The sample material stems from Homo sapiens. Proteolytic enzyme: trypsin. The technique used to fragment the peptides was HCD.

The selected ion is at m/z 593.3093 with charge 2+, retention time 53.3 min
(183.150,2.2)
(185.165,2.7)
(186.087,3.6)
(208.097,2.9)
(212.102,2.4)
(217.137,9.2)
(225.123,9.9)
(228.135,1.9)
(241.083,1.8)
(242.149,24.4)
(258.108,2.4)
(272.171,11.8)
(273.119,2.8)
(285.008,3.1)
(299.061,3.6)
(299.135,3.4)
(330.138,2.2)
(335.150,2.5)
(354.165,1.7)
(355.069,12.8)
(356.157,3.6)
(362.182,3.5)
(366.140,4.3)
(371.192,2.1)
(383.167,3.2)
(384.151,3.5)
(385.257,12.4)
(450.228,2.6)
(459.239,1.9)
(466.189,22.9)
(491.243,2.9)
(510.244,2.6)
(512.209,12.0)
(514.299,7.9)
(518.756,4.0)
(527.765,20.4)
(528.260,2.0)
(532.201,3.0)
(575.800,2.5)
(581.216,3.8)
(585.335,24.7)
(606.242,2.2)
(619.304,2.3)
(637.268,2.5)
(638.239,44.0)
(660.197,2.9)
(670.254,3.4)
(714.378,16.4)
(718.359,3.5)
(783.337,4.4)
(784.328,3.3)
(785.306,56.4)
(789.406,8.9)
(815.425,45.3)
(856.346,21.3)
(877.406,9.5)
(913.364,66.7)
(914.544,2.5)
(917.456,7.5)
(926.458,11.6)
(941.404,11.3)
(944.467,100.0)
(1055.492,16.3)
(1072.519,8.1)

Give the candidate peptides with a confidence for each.
IQETQ(+0.98)AELPR [almost certain, 99%]

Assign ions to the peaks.
272.171 -> y2; 385.257 -> y3; 514.299 -> y4; 585.335 -> y5; 714.378 -> y6; 815.425 -> y7; 944.467 -> y8; 1072.519 -> y9; 242.149 -> b2; 371.192 -> b3; 926.458 -> y8-H2O; 1055.492 -> y9-NH3; 527.765 -> y9-H2O 2+; 528.260 -> y9-NH3 2+; 225.123 -> b2-NH3; 354.165 -> b3-NH3; 784.328 -> b7-NH3; 258.108 -> int QE

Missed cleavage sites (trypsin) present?
There are none.

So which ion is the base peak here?
m/z 944.467 = y8; the last 8 residues (ETQAELPR), charge 1+.

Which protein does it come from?
DNA replication licensing factor MCM6 (MCM6, Q14566), residues 208 to 217.